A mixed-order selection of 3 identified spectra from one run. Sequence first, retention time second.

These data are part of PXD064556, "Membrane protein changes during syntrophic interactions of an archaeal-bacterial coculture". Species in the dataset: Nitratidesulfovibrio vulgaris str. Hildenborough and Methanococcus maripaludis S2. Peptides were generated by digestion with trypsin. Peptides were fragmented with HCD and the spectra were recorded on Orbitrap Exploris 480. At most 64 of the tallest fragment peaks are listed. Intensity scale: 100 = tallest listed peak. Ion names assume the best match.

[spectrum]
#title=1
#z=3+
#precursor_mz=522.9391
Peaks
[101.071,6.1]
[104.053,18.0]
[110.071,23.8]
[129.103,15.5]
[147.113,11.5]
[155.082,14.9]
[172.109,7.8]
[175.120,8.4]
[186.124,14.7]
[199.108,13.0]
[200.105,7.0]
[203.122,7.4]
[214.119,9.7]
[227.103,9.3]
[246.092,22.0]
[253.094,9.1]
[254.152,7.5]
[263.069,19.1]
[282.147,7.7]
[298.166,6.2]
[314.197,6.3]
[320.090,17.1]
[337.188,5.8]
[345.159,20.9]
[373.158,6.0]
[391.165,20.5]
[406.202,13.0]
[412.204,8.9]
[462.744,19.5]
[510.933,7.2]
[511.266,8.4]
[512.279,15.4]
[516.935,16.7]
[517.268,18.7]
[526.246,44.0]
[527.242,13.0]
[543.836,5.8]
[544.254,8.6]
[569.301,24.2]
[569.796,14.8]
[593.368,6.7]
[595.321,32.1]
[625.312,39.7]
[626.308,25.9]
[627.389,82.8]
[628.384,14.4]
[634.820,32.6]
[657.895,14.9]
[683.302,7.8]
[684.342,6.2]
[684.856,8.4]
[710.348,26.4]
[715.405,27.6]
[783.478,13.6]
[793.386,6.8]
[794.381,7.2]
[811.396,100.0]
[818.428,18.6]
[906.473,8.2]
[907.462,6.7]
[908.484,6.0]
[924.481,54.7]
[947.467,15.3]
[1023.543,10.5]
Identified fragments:
- y6, 811.396
- y7, 924.481
- b5-18, 526.246
- b6-18, 625.312
- y10^2+, 634.820
- y4, 595.321
- y5, 710.348
- y9^2+, 569.301
- MN internal, 246.092
- VMN internal, 345.159
- y7^2+, 462.744
- precursor-18^3+ 13C, 517.268
- Imm-M, 104.053
- precursor-18^3+, 516.935
- y1-18, 129.103
- y8^2+, 512.279
- NV-28 internal, 186.124
- y6^2+, 406.202
- y1, 147.113
- y8, 1023.543
- NV internal, 214.119
- b4-18, 412.204
- b5, 544.254
- y7-18, 906.473
- a2, 172.109
- b3-17, 282.147
- b2, 200.105
- y6-18, 793.386
- y7-17, 907.462
- y4^2+, 298.166
- a1, 101.071
Match: QAVMNVLTDERYK
Match confidence: near certain, 99%
RT (min): 24.0

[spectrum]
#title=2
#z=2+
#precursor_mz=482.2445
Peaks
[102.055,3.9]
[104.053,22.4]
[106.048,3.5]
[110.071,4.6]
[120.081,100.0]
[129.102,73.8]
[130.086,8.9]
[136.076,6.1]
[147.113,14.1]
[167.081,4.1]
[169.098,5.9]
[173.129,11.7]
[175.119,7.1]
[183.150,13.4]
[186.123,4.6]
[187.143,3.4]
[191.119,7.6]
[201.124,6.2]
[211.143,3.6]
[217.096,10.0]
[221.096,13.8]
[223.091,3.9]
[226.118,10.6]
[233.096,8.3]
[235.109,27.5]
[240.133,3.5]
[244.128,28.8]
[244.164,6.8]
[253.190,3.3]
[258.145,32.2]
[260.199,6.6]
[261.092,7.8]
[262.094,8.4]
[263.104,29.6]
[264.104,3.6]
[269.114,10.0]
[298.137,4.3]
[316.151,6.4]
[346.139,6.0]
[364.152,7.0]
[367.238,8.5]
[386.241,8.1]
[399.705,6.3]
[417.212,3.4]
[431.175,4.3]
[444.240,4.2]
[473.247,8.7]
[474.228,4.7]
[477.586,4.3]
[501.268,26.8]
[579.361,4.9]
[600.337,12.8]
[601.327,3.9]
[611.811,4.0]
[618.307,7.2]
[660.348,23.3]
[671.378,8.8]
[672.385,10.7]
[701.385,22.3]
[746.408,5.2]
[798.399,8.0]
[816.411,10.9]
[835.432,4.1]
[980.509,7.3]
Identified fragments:
- Imm-F, 120.081
- y3, 258.145
- b2, 263.104
- DK internal, 244.128
- a2, 235.109
- y5, 501.268
- y7, 701.385
- y6, 600.337
- TV-28 internal, 173.129
- y8, 816.411
- y4, 386.241
- y8-18, 798.399
- b3, 364.152
- DTV internal, 316.151
- y8-18^2+, 399.705
- TV internal, 201.124
- b3-18, 346.139
- PA internal, 169.098
- DTVD internal, 431.175
- y3-18, 240.133
Match: FDTVDKPAA
Match confidence: near certain, 99%
RT (min): 13.2

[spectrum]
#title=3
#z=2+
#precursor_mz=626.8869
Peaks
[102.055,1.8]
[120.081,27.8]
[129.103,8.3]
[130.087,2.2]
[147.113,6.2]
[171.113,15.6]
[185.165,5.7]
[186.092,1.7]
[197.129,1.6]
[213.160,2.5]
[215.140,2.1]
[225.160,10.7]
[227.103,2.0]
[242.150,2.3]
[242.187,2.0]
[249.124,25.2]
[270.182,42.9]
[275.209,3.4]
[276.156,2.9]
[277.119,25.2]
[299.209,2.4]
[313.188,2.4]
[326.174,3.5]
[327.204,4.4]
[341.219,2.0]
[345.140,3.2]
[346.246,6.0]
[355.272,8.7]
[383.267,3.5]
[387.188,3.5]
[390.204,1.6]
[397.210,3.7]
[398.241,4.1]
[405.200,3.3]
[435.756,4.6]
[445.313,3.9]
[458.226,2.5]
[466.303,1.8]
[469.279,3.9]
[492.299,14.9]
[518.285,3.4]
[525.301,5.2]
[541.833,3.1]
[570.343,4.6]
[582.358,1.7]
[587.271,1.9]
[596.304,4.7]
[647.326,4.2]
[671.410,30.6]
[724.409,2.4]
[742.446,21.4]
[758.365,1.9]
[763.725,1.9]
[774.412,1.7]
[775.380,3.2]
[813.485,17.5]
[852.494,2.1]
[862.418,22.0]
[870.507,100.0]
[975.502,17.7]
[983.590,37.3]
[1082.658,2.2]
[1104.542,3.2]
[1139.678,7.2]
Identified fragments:
- y9, 870.507
- b3, 270.182
- y10, 983.590
- y6, 671.410
- y7, 742.446
- y8, 813.485
- b2, 171.113
- y10^2+, 492.299
- a4, 355.272
- y1-18, 129.103
- y12, 1139.678
- y1, 147.113
- y3, 346.246
- VI-28 internal, 185.165
- PEVAK internal, 525.301
- y9^2+, 435.756
- y12^2+, 570.343
- y6-18^2+, 327.204
- y8-18^2+, 398.241
- y4, 445.313
- APEV internal, 397.210
- b4, 383.267
- PEV internal, 326.174
- y2, 275.209
- y11^2+, 541.833
- VI internal, 213.160
- VAK internal, 299.209
- IGAA internal, 313.188
- IGA internal, 242.150
- y11, 1082.658
- y1-17, 130.087
- y9-18, 852.494
- PE internal, 227.103
- VIGA internal, 341.219
- a3, 242.187
- Imm-E, 102.055
- b7, 582.358
Match: IGVIGAAPEVAKK
Match confidence: near certain, 99%
RT (min): 26.7